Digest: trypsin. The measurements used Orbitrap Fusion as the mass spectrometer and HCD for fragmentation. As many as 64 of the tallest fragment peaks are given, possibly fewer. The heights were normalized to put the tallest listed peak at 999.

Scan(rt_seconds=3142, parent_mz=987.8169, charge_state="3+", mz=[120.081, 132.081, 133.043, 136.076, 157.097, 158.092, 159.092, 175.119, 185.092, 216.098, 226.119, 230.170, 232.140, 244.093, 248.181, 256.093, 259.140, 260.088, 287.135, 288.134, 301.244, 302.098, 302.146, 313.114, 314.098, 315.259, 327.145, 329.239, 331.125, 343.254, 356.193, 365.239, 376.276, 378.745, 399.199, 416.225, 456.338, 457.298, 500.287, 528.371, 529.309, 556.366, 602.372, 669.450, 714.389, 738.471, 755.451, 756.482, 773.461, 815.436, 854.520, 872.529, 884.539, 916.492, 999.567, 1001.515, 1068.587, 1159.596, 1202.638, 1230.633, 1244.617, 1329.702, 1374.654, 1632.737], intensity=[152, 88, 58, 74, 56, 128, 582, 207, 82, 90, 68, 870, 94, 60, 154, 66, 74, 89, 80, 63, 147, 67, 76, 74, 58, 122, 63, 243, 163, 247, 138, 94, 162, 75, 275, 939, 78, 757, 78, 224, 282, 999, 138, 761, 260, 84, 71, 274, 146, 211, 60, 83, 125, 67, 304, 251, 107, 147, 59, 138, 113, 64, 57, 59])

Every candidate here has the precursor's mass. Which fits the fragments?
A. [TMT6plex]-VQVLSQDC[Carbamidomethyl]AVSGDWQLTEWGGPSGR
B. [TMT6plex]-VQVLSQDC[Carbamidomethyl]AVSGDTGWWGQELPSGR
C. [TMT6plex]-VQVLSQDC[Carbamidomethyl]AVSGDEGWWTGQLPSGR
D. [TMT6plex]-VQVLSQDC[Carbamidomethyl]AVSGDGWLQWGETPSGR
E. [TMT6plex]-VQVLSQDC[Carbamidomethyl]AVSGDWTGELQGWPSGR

Choice C ([TMT6plex]-VQVLSQDC[Carbamidomethyl]AVSGDEGWWTGQLPSGR).

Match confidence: confident, 99%
Interpreted peaks:
133.043  C(cam) immonium
157.097  int PS-CO
158.092  y1-NH3
159.092  W immonium
175.119  y1
185.092  int PS
216.098  int SQ
230.170  tag ion
232.140  y2
244.093  int QD
260.088  int SGD
287.135  int TGQ
288.134  int WT
301.244  a1
302.098  int GDE
302.146  y3-NH3
313.114  int SQD-H2O
329.239  b1
331.125  int SQD
399.199  y4-NH3
416.225  y4
457.298  b2
528.371  a3
529.309  y5
556.366  b3
669.450  b4
714.389  y7
738.471  b5-H2O
756.482  b5
815.436  y8
884.539  b6
999.567  b7
1001.515  y9
1159.596  b8
1202.638  a9
1230.633  b9
1244.617  y11
1329.702  b10
1632.737  y15